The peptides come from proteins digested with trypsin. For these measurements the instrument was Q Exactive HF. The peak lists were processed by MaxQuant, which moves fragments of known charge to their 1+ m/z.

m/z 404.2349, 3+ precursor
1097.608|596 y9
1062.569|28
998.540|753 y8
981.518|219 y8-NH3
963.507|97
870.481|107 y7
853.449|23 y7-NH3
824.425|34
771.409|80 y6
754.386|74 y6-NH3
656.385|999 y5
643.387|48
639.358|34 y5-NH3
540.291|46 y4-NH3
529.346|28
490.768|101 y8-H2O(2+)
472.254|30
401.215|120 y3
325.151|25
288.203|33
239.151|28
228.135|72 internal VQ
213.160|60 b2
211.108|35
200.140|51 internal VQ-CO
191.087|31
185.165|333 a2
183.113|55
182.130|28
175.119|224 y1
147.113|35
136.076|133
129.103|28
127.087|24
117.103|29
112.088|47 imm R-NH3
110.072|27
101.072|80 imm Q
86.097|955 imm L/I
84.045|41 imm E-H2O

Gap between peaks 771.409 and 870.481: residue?
That is a gap of 99.072, so it matches valine (V) (residue mass 99.068).

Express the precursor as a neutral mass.
1209.683 Da, found by subtracting 1.00728 from the m/z and multiplying the difference by 3.

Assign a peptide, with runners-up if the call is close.
IVQVDVRPER 0.99

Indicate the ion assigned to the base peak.
Peak m/z 656.385 -> y5: the last 5 residues (VRPER), charge 1+.